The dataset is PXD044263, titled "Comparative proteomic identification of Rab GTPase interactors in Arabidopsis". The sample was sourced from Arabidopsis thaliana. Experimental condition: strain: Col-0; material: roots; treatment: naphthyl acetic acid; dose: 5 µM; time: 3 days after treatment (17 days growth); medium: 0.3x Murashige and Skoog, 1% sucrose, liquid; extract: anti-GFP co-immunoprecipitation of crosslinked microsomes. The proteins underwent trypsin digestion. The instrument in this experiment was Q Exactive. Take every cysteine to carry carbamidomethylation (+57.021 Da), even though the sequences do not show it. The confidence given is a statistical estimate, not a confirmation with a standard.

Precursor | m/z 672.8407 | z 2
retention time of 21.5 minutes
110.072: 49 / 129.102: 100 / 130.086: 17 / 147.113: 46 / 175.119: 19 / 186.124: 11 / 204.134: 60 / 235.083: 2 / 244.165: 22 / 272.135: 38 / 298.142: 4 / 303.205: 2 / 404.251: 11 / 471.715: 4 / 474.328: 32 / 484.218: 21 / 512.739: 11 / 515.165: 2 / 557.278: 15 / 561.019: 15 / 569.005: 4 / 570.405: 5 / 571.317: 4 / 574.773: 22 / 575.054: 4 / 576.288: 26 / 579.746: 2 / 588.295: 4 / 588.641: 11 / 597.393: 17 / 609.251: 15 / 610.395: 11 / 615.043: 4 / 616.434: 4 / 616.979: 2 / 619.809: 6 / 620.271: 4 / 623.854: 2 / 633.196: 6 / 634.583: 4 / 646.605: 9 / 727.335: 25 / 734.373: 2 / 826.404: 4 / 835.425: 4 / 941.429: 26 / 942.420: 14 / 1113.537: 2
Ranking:
- RDPDKDVDTVGK (firm, 99%)
Formula: C55H93N17O22
Calculated mass: 1343.6681 Da
Error: -0.9 ppm
Matched intensity: 51%
Cleavages seen: 8 of 11
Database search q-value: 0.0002
Taxon: Arabidopsis thaliana
Observed mass: 1343.667 Da
Identified fragments:
  147.113 y1
  204.134 y2
  303.205 y3
  404.251 y4
  272.135 b2
  484.218 b4
  727.335 b6
  826.404 b7
  941.429 b8
  129.102 y1-H2O
  130.086 y1-NH3
  186.124 y2-H2O
  512.739 b9-H2O++